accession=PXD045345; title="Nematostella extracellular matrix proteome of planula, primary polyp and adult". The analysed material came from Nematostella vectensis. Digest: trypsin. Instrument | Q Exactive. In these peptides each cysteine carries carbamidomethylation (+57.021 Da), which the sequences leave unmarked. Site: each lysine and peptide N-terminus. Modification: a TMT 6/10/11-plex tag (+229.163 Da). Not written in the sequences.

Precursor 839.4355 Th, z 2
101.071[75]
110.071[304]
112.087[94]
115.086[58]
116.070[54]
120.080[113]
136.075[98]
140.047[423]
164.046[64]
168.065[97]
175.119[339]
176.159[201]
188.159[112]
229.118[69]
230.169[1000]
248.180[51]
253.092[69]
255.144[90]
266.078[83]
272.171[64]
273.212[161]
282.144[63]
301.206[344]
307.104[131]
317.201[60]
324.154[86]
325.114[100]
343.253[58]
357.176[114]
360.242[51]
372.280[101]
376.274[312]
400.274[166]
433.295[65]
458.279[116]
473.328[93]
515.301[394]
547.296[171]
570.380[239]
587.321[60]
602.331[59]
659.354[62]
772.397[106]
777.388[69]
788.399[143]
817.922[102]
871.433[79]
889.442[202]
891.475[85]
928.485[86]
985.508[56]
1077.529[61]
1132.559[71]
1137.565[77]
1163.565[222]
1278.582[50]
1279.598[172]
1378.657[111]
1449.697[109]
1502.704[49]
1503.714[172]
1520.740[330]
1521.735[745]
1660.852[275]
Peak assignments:
* 112.09 = imm(R-NH3)
* 120.08 = imm(F)
* 175.12 = y1
* 230.17 = tag ion
* 273.21 = a1
* 282.14 = internal-PPS
* 301.21 = b1
* 372.28 = a2
* 400.27 = b2
* 515.30 = b3
* 602.33 = b4
* 659.35 = b5
* 772.40 = y7-NH3
* 788.40 = b6
* 871.43 = b7-H2O
* 889.44 = b7
* 1163.57 = y11
* 1278.58 = y12
Top hit: AVDSGETPPSVFSR (prob. 0.99)
Theoretical neutral mass: 1676.8573 Da; Error: -0.5 ppm; Share of listed intensity explained: 38%; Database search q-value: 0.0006; Taxon: Nematostella vectensis; Observed mass: 1676.856 Da; Residues the ladder does not order: P8-S13